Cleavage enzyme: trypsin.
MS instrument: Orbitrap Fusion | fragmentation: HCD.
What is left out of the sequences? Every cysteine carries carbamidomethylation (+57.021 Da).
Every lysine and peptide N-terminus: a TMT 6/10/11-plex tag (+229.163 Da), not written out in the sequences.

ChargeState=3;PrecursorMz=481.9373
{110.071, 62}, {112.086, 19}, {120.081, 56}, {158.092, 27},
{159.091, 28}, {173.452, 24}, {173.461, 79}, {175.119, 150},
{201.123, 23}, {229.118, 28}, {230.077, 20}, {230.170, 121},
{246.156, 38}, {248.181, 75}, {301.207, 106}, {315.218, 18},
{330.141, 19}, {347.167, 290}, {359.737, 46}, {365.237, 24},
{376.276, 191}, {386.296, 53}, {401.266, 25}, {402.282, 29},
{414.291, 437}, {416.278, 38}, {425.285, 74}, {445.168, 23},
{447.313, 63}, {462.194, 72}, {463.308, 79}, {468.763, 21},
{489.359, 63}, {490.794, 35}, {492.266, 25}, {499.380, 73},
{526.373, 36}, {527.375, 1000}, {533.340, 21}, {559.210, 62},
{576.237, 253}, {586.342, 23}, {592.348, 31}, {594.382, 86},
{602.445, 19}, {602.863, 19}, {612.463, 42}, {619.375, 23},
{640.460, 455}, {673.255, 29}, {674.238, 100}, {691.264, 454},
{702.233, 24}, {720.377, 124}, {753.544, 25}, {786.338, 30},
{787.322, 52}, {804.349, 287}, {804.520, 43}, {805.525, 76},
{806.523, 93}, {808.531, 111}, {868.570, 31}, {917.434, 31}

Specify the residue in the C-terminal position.
Arginine, i.e. R.

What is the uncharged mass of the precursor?
1442.790 Da, the result of (m/z minus 1.00728) times 3.

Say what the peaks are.
- 175.119: y1
- 347.167: y3
- 462.194: y4
- 576.237: y5
- 691.264: y6
- 804.349: y7
- 917.434: y8
- 301.207: b1
- 414.291: b2
- 527.375: b3
- 640.460: b4
- 753.544: b5
- 868.570: b6
- 158.092: y1-NH3
- 330.141: y3-NH3
- 445.168: y4-NH3
- 559.210: y5-NH3
- 673.255: y6-H2O
- 674.238: y6-NH3
- 786.338: y7-H2O
- 787.322: y7-NH3
- 386.296: a2
- 499.380: a3
- 612.463: a4
- 201.123: LD-CO internal
- 229.118: LD internal
- 230.077: DN internal
- 112.086: imm R-NH3
- 230.170: whole tag

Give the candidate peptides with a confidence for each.
AILILDNDGDR
Est. probability: 99%
Close rivals: none found

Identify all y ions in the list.
y1, y3, y4, y5, y6, y7 and y8.